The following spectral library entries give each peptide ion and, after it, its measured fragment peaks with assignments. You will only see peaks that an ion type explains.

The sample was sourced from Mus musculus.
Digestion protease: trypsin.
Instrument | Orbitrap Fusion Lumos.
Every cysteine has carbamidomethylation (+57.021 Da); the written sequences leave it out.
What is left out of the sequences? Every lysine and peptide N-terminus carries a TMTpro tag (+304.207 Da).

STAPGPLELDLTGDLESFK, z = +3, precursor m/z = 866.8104
120.080 : 10.0 imm F,
155.081 : 5.2 PG internal,
183.149 : 7.6 PL-CO internal,
197.128 : 4.4 LT-H2O internal,
201.123 : 6.3 LD-CO internal,
211.144 : 4.0 PL internal,
215.139 : 5.7 LT internal,
229.118 : 3.7 LD internal,
243.133 : 3.8 LE internal,
252.134 : 3.6 PGP internal,
274.103 : 10.3 TGD internal,
305.214 : 14.0 whole tag,
340.149 : 3.1 ELD-H2O internal,
340.186 : 7.2 PLE internal,
358.160 : 3.5 ELD internal,
365.218 : 8.4 PGPL internal,
392.246 : 8.5 b(1),
451.319 : 55.2 y(1),
475.283 : 3.8 b(2)-H2O,
493.293 : 16.6 b(2),
494.260 : 18.6 PGPLE internal,
536.335 : 13.6 a(3),
546.320 : 10.0 b(3)-H2O,
564.330 : 100.0 b(3),
568.297 : 6.0 PLELD internal,
598.387 : 24.3 y(2),
607.344 : 5.2 PGPLEL internal,
661.381 : 3.3 b(4),
685.419 : 28.5 y(3),
718.404 : 45.3 b(5),
796.450 : 4.5 y(4)-H2O,
814.461 : 17.8 y(4),
815.457 : 23.8 b(6),
900.545 : 3.6 a(7),
927.544 : 6.0 y(5),
928.541 : 21.9 b(7),
1042.570 : 3.4 y(6),
1057.582 : 25.4 b(8),
1099.592 : 10.1 y(7),
1170.664 : 3.9 b(9),
1200.639 : 4.5 y(8),
1285.691 : 9.8 b(10)
Posterior probability: 0.99